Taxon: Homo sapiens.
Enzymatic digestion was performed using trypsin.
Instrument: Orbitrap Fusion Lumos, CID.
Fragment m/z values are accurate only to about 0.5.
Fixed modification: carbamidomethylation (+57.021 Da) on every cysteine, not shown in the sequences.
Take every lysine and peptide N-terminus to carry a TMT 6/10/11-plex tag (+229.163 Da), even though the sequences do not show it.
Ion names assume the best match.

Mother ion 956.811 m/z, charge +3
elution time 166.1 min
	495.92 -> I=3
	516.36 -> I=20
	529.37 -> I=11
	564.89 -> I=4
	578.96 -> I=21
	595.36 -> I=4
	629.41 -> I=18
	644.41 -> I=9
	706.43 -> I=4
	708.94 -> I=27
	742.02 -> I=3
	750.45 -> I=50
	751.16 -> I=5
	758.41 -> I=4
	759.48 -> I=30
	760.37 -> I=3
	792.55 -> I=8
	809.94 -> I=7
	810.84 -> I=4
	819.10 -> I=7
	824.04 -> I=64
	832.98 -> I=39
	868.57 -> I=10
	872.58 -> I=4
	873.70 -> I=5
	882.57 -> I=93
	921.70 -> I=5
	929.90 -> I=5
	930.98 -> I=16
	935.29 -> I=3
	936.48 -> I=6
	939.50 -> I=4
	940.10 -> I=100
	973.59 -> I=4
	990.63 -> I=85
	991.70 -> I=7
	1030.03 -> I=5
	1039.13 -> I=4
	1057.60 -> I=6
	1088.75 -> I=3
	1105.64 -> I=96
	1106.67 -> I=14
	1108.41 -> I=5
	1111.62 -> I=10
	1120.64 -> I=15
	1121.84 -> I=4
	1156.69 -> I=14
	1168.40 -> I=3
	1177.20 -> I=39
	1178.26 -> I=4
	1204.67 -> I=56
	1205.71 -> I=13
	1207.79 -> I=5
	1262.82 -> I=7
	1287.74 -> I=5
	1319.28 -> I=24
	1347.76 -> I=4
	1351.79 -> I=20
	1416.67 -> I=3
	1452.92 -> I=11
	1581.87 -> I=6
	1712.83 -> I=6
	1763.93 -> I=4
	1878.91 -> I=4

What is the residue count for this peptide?
Peptide length = 23 residues.

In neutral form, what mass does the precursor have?
2867.411 Da, where the mass equals 3 times (m/z − 1.00728).

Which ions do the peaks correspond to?
y5 = 516.36 | y6 +I = 629.41 | y7 +Y = 792.55 | y9 +PT = 990.63 | y9²⁺ = 495.92 | y10 +D = 1105.64 | y11 +V = 1204.67 | y12 +F = 1351.79 | y13 +T = 1452.92 | y14 +E = 1581.87 | y15 +M = 1712.83 | b3 +EHV = 595.36 | b4 +Y = 758.41 | b5 +N = 872.58 | b7 +GQ = 1057.60 | b7²⁺ = 529.37 | b8 +V = 1156.69 | b8²⁺ = 578.96 | b9 +M = 1287.74 | b9²⁺ = 644.41 | b10 +E = 1416.67 | b10²⁺ = 708.94 | b11²⁺ +T = 759.48 | b12²⁺ +F = 832.98 | b13 +V = 1763.93 | b13²⁺ = 882.57 | b14 +D = 1878.91 | b14²⁺ = 940.10 | b16²⁺ +PT = 1039.13 | b17²⁺ +Y = 1120.64 | b18²⁺ +I = 1177.20 | b20²⁺ +GN = 1262.82 | b21²⁺ +I = 1319.28 | b22²⁺ +G = 1347.76 | y9-NH3 = 973.59 | b11-H2O²⁺ = 750.45 | b12-H2O²⁺ = 824.04 | b13-H2O²⁺ = 873.70 | b14-H2O²⁺ = 930.98 | b16-H2O²⁺ = 1030.03 | b17-H2O²⁺ = 1111.62 | y9 M+1 = 991.70 | y10 M+1 = 1106.67

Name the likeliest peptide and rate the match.
EHVYNGQVMETFVDPTYIGNIGR
Posterior probability: 99%